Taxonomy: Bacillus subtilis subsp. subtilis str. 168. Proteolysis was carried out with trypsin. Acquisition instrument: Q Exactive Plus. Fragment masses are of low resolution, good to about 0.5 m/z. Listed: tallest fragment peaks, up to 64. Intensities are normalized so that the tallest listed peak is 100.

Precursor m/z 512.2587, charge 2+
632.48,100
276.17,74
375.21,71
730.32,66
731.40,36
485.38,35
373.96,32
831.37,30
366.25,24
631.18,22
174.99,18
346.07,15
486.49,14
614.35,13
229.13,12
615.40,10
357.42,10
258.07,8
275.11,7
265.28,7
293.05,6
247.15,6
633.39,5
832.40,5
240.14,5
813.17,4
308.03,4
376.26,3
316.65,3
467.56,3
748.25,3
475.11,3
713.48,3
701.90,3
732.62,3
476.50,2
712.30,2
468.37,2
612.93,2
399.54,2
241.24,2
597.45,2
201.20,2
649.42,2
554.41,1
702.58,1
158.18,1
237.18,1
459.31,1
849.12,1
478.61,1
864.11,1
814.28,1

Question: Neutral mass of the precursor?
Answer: Subtract 1.00728 from the m/z and multiply the result by 2: 1022.503 Da.

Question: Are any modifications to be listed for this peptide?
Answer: Nope.

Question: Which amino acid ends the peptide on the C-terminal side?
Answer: Arginine, i.e. R.

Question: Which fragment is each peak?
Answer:
y1 174.99
y2 276.17
y3 375.21
y5 632.48
y5 2+ 316.65
y6 731.40
y6 2+ 366.25
b2 293.05
b6 748.25
y2-H2O 258.07
y5-H2O 614.35
y6-H2O 713.48
y6-H2O 2+ 357.42
b2-H2O 275.11
b5-H2O 631.18
b6-H2O 730.32
b7-H2O 831.37
y3 M+1 376.26
y5 M+1 633.39

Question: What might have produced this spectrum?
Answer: EYVEQVTR (firm, 98%)